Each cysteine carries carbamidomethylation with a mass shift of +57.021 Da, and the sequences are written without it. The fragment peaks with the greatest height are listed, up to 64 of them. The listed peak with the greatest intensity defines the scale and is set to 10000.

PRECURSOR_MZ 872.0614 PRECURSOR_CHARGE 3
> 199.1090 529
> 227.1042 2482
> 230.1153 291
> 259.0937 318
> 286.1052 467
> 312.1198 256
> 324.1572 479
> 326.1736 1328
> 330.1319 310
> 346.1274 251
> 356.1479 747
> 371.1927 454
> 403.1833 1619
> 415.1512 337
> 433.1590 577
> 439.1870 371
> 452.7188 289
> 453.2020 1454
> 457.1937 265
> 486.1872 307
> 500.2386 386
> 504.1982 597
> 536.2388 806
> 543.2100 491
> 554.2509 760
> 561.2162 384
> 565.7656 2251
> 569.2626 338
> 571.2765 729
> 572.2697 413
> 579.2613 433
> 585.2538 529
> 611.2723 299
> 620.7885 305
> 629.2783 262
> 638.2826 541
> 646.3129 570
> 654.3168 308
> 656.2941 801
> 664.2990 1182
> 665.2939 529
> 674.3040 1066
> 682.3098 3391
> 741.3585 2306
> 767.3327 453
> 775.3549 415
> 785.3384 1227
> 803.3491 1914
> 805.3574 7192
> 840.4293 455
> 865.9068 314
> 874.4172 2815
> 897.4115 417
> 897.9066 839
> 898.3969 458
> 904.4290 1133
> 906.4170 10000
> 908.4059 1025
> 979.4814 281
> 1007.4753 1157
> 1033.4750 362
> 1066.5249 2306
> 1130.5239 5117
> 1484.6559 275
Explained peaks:
906.4170	y_15++
805.3574	y_6
1130.5239	y_9
682.3098	internal PPEETQ
874.4172	y_15-CH4SO++
227.1042	internal EP
741.3585	y_6-CH4SO
1066.5249	y_9-CH4SO
565.7656	y_9++
803.3491	b_8
403.1833	y_6++
453.2020	internal EPPE
326.1736	internal PEV
785.3384	b_8-H2O
904.4290	y_7
674.3040	b_7
897.9066	y_15-NH3++
656.2941	b_7-H2O
554.2509	internal PPEET
356.1479	internal PEE
504.1982	b_5
433.1590	b_4
646.3129	a_7
199.1090	internal EP-CO
585.2538	internal PEETQ
543.2100	b_6-H2O
324.1572	internal EPP
286.1052	b_3-H2O
840.4293	y_7-CH4SO
371.1927	internal EAGL
579.2613	y_4
897.4115	y_15-H2O++
775.3549	a_8
561.2162	b_6
1033.4750	y_8
415.1512	b_4-H2O
259.0937	internal EE
330.1319	internal EEA
486.1872	b_5-H2O
620.7885	y_10-H2O++
230.1153	internal TQ
452.7188	y_7++
1484.6559	b_14
457.1937	internal PEET
312.1198	internal EEA-H2O
346.1274	internal SEE
Best candidate: SSEEAGLEPPEETQPEVPEEM(ox)QR
ID confidence: 0.90
Competing matches: none close
Molecular formula: C107H168N28O46S; Explained intensity: 86%; Bonds covered: 10 of 22; Species: Homo sapiens; Observed mass: 2613.162 Da

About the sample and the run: Organism(s): Homo sapiens. Peptides were generated by digestion with trypsin. Which fragmentation method? HCD.